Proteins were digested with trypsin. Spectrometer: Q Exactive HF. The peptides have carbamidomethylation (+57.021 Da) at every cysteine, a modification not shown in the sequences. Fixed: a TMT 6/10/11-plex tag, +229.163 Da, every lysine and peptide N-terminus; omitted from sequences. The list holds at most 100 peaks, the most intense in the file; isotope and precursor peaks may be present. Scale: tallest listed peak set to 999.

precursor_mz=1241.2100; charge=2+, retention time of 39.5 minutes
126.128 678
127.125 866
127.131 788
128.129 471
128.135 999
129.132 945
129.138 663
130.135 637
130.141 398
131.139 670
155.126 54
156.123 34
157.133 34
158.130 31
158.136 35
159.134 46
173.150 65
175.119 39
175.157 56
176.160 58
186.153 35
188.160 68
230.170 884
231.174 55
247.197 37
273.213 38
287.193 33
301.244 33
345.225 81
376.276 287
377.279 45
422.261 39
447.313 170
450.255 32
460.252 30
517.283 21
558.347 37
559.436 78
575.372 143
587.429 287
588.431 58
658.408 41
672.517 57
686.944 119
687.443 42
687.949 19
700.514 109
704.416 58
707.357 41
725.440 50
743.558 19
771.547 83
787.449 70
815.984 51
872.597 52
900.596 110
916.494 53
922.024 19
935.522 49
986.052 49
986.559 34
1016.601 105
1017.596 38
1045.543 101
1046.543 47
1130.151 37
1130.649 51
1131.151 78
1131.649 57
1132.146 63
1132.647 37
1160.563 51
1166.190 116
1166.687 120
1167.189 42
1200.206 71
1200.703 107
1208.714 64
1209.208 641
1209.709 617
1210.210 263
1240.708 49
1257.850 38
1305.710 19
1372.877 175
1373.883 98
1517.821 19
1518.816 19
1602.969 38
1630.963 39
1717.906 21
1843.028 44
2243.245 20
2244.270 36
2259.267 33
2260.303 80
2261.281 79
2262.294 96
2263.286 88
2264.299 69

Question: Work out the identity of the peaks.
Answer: 126.128 [tag reporter], 127.125 [tag reporter], 127.131 [tag reporter], 128.129 [tag reporter], 128.135 [tag reporter], 129.132 [tag reporter], 129.138 [tag reporter], 130.135 [tag reporter], 130.141 [tag reporter], 131.139 [tag reporter], 230.170 [whole tag], 231.174 [whole tag+i], 376.276 [y1], 377.279 [y1+i], 447.313 [y2], 558.347 [y3-NH3], 559.436 [a1], 575.372 [y3], 587.429 [b1], 588.431 [b1+i], 672.517 [a2], 686.944 [b6^2], 687.443 [b6^2+i], 687.949 [b6^2+2i], 700.514 [b2], 704.416 [y4], 743.558 [a3], 771.547 [b3], 787.449 [y5-CH4SO], 815.984 [b8^2], 872.597 [a4], 900.596 [b4], 916.494 [y6-CH4SO], 1045.543 [y7-CH4SO], 1046.543 [y7-CH4SO+i], 1160.563 [y8-CH4SO], 1209.208 [parent-CH4SO^2], 1209.709 [parent-CH4SO^2+i], 1210.210 [parent-CH4SO^2+2i], 1257.850 [b5], 1372.877 [b6], 1373.883 [b6+i], 1517.821 [y9-CH4SO], 1518.816 [y9-CH4SO+i], 1602.969 [a8], 1630.963 [b8], 1717.906 [y11-CH4SO]

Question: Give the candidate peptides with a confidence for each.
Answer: KLAEKDEEM[Oxidation]EQAK 99%

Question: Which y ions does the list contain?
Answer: y1, y2, y3 and y4.

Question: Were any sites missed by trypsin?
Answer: 2 found, after K1 and K5.

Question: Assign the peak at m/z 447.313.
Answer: The ion y2 accounts for m/z 447.313: the last 2 residues (AK), charge 1+.

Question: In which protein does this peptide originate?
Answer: Myosin-6 (Myh6, Q02566), residues 1577 to 1589; the same sequence is also encoded elsewhere (other genes: 1).